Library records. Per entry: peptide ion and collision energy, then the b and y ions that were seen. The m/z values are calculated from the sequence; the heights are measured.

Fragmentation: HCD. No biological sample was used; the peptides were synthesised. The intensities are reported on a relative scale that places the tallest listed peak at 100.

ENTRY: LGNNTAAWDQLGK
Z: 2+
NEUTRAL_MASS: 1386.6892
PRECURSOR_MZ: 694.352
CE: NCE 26
(147.113;12) (y1)
(171.113;4) (b2)
(204.134;42) (y2)
(285.156;19) (b3)
(317.218;14) (y3)
(399.199;20) (b4)
(445.277;21) (y4)
(500.246;26) (b5)
(560.304;40) (y5)
(571.283;19) (b6)
(609.299;6) (y11(2+))
(637.810;19) (y12(2+))
(642.321;17) (b7)
(746.383;69) (y6)
(817.420;92) (y7)
(888.457;100) (y8)
(989.505;44) (y9)
(1103.548;20) (y10)
(1184.569;5) (b11)

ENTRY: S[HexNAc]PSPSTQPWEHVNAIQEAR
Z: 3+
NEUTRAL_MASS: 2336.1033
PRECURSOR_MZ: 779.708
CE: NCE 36
(175.119;19) (y1)
(246.156;30) (y2)
(375.199;4) (y3)
(503.257;22) (y4)
(519.278;12) (y9(2+))
(616.341;13) (y5)
(676.839;5) (y11(2+))
(687.378;16) (y6)
(725.365;68) (y12(2+))
(801.421;63) (y7)
(839.918;10) (y14(2+))
(883.434;13) (y15(2+))
(900.490;35) (y8)
(931.961;64) (y16(2+))
(975.477;16) (y17(2+))
(1037.549;63) (y9)
(1166.591;23) (y10)
(1352.671;13) (y11)
(1449.723;100) (y12)

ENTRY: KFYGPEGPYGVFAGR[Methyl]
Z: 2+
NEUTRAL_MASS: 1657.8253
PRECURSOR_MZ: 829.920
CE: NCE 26
(246.156;3) (y2)
(276.171;30) (b2)
(317.193;6) (y3)
(439.234;49) (b3)
(464.262;20) (y4)
(496.255;37) (b4)
(563.330;4) (y5)
(582.296;44) (y11(2+))
(610.807;37) (y12(2+))
(620.352;14) (y6)
(692.338;91) (y13(2+))
(722.351;39) (b6)
(765.872;49) (y14(2+))
(779.372;21) (b7)
(880.468;62) (y8)
(937.489;84) (y9)
(1066.532;11) (y10)
(1163.584;74) (y11)
(1195.578;16) (b11)
(1220.606;100) (y12)
(1383.669;60) (y13)
(1530.738;22) (y14)

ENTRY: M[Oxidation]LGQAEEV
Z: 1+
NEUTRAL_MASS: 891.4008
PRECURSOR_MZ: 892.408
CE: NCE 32
(118.086;5) (y1)
(247.129;7) (y2)
(261.127;100) (b2)
(318.148;37) (b3)
(376.171;5) (y3)
(446.207;47) (b4)
(517.244;33) (b5)
(575.267;5) (y5)
(646.286;10) (b6)
(775.329;9) (b7)

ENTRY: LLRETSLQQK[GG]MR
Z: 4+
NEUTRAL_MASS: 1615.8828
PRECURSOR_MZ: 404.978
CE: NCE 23
(175.119;17) (y1)
(192.142;2) (b3(2+))
(227.175;7) (b2)
(256.663;2) (b4(2+))
(274.652;4) (y3(2+))
(306.159;65) (y2)
(338.682;4) (y4(2+))
(350.703;10) (b6(2+))
(402.711;14) (y5(2+))
(407.245;10) (b7(2+))
(437.917;7) (b10(3+))
(459.253;11) (y6(2+))
(464.246;30) (y10(3+))
(471.274;13) (b8(2+))
(501.940;100) (y11(3+))
(502.769;8) (y7(2+))
(512.319;3) (b4)
(535.304;6) (b9(2+))
(548.297;46) (y3)
(553.293;3) (y8(2+))
(613.367;8) (b5)
(656.373;4) (b10(2+))
(676.356;43) (y4)
(700.399;55) (b6)
(804.414;9) (y5)
(813.483;18) (b7)
(941.541;5) (b8)

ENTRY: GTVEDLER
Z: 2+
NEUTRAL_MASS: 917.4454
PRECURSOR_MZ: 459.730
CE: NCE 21
(159.076;27) (b2)
(175.119;9) (y1)
(258.145;7) (b3)
(304.162;9) (y2)
(380.695;76) (y6(2+))
(387.187;8) (b4)
(417.246;13) (y3)
(431.219;6) (y7(2+))
(502.214;1) (b5)
(532.273;47) (y4)
(615.298;2) (b6)
(661.315;100) (y5)
(760.384;61) (y6)

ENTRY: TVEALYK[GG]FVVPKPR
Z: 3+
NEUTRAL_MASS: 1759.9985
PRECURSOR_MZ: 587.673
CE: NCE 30
(175.119;2) (y1)
(201.123;49) (b2)
(249.163;11) (y4(2+))
(272.172;11) (y2)
(298.698;4) (y5(2+))
(330.166;14) (b3)
(400.267;3) (y3)
(401.203;11) (b4)
(421.766;2) (y7(2+))
(460.248;1) (b7(2+))
(497.319;95) (y4)
(514.287;3) (b5)
(542.835;21) (y8(2+))
(596.388;34) (y5)
(624.367;45) (y9(2+))
(677.350;2) (b6)
(680.909;27) (y10(2+))
(695.456;23) (y6)
(716.427;37) (y11(2+))
(780.948;100) (y12(2+))
(830.483;3) (y13(2+))
(842.525;40) (y7)
(919.488;1) (b7)
(1066.557;2) (b8)
(1084.663;12) (y8)
(1165.625;2) (b9)
(1247.726;5) (y9)

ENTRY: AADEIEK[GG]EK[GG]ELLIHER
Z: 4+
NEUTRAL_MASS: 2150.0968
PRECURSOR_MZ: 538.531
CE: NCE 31
(143.081;100) (b2)
(175.119;23) (y1)
(221.114;14) (y3(2+))
(258.108;28) (b3)
(277.656;15) (y4(2+))
(304.162;21) (y2)
(334.198;16) (y5(2+))
(387.151;14) (b4)
(390.740;16) (y6(2+))
(441.220;84) (y3)
(455.261;13) (y7(2+))
(508.283;12) (y10(3+))
(533.274;8) (b12(3+))
(551.297;27) (y11(3+))
(554.305;95) (y4)
(576.330;27) (y8(2+))
(588.992;60) (y12(3+))
(632.006;24) (y13(3+))
(640.852;29) (y9(2+))
(667.389;62) (y5)
(670.348;95) (y14(3+))
(694.027;41) (y15(3+))
(761.920;63) (y10(2+))
(780.473;27) (y6)
(826.442;78) (y11(2+))
(882.984;44) (y12(2+))
(909.515;25) (y7)

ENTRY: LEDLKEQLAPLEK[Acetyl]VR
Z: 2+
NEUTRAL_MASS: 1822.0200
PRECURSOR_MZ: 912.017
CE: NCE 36
(175.119;20) (y1)
(243.134;26) (b2)
(274.187;5) (y2)
(358.161;100) (b3)
(444.293;18) (y3)
(471.245;7) (b4)
(573.336;5) (y4)
(599.340;4) (b5)
(676.898;4) (y11(2+))
(686.420;2) (y5)
(728.383;13) (b6)
(783.472;93) (y6)
(854.509;76) (y7)
(856.441;5) (b7)
(967.594;47) (y8)
(1095.652;49) (y9)
(1224.695;79) (y10)
(1352.790;22) (y11)
(1580.901;2) (y13)

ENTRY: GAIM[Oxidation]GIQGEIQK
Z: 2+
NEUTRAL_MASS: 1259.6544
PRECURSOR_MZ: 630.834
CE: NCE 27
(129.066;3) (b2)
(147.113;15) (y1)
(242.150;42) (b3)
(275.171;15) (y2)
(388.255;16) (y3)
(389.185;28) (b4)
(446.207;16) (b5)
(510.263;54) (y9(2+))
(517.298;6) (y4)
(559.291;19) (b6)
(566.805;55) (y10(2+))
(574.320;48) (y5)
(602.324;2) (y11(2+))
(687.349;7) (b7)
(702.378;57) (y6)
(744.371;2) (b8)
(815.462;16) (y7)
(872.484;100) (y8)
(986.498;6) (b10)
(1019.519;52) (y9)
(1114.556;4) (b11)
(1132.603;3) (y10)